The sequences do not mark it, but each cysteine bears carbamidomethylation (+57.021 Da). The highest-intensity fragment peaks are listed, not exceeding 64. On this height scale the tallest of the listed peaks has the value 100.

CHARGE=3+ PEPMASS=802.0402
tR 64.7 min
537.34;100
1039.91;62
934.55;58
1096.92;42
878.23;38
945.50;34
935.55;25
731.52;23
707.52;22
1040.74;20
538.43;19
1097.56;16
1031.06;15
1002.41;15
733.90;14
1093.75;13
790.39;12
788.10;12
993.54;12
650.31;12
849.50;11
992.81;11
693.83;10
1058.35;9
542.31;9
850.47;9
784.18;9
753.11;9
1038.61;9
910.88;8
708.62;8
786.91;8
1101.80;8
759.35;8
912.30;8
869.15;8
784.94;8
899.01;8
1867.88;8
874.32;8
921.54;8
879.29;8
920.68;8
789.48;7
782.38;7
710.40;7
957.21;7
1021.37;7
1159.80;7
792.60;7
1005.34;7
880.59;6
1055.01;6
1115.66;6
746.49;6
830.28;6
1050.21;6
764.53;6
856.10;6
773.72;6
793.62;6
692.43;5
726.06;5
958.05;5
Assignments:
mz,ion
537.34,y5
650.31,y6
707.52,y7
993.54,y18++
1038.61,b9
849.50,b15++
878.23,b16++
1867.88,b17
934.55,b17++
1115.66,b21++
789.48,y8-NH3
759.35,b7-NH3
1021.37,b9-NH3
869.15,b16-H2O++
538.43,y5 isotope
708.62,y7 isotope
Match: EMASDNQMMGQFDLVGIPPAPR - 0.90
PTMs: none | Calculated monoisotopic mass: 2403.1021 Da | Error: -1.4 ppm | Backbone bonds with an ion: 6 of 21 | Protein: Heat shock 70 kDa protein, mitochondrial, putative (Tb06.4F7.750, Q585X3) | Residues: 466-487 | Organism: Trypanosoma brucei

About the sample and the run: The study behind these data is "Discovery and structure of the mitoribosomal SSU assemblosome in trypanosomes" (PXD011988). The sample under study is from Trypanosoma brucei brucei TREU927. Experimental condition: strain: TREU927; material: affinity-purified mitoribosomal small subunit assembly intermediate. Digestion protease: trypsin. Data were collected on LTQ Orbitrap Elite. Fragment masses are of low resolution, good to about 0.5 m/z.